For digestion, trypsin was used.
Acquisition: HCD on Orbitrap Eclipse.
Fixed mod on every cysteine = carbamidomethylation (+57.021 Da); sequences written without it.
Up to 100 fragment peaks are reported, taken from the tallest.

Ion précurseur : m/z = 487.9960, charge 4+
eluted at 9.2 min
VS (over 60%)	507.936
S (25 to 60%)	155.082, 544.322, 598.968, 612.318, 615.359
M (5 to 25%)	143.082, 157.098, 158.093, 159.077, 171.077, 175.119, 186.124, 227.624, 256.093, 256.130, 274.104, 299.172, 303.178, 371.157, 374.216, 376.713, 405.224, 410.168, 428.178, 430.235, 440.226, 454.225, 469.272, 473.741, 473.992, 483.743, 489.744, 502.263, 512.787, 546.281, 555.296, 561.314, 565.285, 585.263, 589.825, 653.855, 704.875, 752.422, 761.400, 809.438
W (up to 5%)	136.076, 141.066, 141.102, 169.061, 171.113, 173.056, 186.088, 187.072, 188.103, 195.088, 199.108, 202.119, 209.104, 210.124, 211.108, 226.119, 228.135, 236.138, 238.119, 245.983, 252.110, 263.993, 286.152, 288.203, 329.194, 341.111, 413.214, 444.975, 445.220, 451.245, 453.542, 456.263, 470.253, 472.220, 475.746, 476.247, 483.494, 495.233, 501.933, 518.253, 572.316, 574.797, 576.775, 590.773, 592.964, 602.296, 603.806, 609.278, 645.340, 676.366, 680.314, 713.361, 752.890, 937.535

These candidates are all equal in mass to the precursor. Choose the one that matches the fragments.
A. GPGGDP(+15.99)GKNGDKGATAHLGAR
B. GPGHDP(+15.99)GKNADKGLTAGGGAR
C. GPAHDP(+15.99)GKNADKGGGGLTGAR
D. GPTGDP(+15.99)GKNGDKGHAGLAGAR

Select D (GPTGDP(+15.99)GKNGDKGHAGLAGAR). Matched b and y ion counts: 4 for A, 5 for B, 5 for C and 25 for D.

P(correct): 90%
Marked peaks: 141.066 (int. TG-H2O), 143.082 (int. P(+15.99)G-CO), 155.082 (b2), 158.093 (y1-NH3), 159.077 (int. TG), 171.077 (int. P(+15.99)G), 171.113 (int. GL), 173.056 (int. GD), 175.119 (y1), 186.124 (int. GK), 195.088 (int. GH), 199.108 (int. PT), 209.104 (int. HA), 228.135 (a3), 238.119 (b3-H2O), 256.093 (int. TGD-H2O), 256.130 (b3), 274.104 (int. TGD), 286.152 (y3-NH3), 299.172 (int. P(+15.99)GK), 303.178 (y3), 371.157 (int. PTGD), 374.216 (y4), 376.713 (y8^2+), 405.224 (y9^2+), 410.168 (b5-H2O), 413.214 (int. P(+15.99)GKN), 428.178 (b5), 451.245 (y14^3+), 469.272 (y10^2+), 470.253 (y15^3+), 473.741 (y20^4+), 473.992 (y20^4+ M+1), 483.494 (precursor-H2O^4+), 483.743 (precursor-NH3^4+), 507.936 (y16^3+), 544.322 (y6), 546.281 (y17^3+), 555.296 (y12^2+), 565.285 (y18^3+), 585.263 (int. P(+15.99)GKNGD), 598.968 (y19^3+), 603.806 (y13-NH3^2+), 612.318 (y13^2+), 615.359 (y7), 676.366 (y14^2+), 704.875 (y15^2+), 752.422 (y8), 752.890 (y16-NH3^2+), 761.400 (y16^2+), 809.438 (y9), 937.535 (y10)